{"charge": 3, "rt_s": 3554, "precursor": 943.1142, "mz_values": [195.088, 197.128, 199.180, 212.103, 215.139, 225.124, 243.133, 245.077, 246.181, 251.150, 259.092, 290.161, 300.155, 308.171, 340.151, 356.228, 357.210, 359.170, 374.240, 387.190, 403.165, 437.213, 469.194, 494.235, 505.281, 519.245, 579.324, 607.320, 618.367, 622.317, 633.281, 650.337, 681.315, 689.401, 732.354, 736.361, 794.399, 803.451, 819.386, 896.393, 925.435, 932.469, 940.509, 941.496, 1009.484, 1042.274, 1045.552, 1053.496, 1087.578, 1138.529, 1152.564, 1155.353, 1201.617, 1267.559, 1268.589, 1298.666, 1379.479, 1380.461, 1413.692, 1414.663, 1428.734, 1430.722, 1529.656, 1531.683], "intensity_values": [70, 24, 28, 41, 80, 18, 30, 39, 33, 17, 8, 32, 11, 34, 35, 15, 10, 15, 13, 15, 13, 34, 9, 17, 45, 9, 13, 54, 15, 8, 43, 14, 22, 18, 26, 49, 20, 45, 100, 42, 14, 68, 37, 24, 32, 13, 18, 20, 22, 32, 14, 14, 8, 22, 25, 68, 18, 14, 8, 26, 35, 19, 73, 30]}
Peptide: HGIEGIEC[Carbamidomethyl]LEEFDPNFHNAIMQVK (prob. 0.99)
Chemical formula: C124H187N33O39S2
Precursor error: +3.6 ppm
Explained intensity: 61%
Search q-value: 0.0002
Source protein: Protein GrpE (grpE, Q9ZMW3)
Residues: 133-156
Organism: Helicobacter pylori
Fragment annotation: 195.09 [b(2)] | 212.10 [internal-PN] | 215.14 [internal-IE-CO] | 225.12 [internal-IE-H2O] | 243.13 [internal-IE] | 246.18 [y(2)] | 259.09 [internal-EE] | 290.16 [b(3)-H2O] | 300.16 [internal-GIE] | 308.17 [b(3)] | 356.23 [y(3)-H2O] | 357.21 [y(3)-NH3] | 359.17 [internal-PNF] | 374.24 [y(3)] | 403.17 [internal-IEC[Carbamidomethyl]] | 437.21 [b(4)] | 494.24 [b(5)] | 505.28 [y(4)] | 519.25 [internal-LEEF] | 579.32 [a(6)] | 607.32 [b(6)] | 618.37 [y(5)] | 681.32 [internal-PNFHNA] | 689.40 [y(6)] | 736.36 [b(7)] | 803.45 [y(7)] | 896.39 [b(8)] | 940.51 [y(8)] | 941.50 [y(8) isotope] | 1009.48 [b(9)] | 1087.58 [y(9)] | 1138.53 [b(10)] | 1201.62 [y(10)] | 1267.56 [b(11)] | 1298.67 [y(11)] | 1413.69 [y(12)] | 1529.66 [b(13)]

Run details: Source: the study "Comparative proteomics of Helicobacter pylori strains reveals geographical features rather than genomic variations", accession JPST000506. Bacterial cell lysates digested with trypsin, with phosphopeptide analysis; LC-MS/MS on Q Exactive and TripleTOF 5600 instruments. Proteolytic enzyme: trypsin.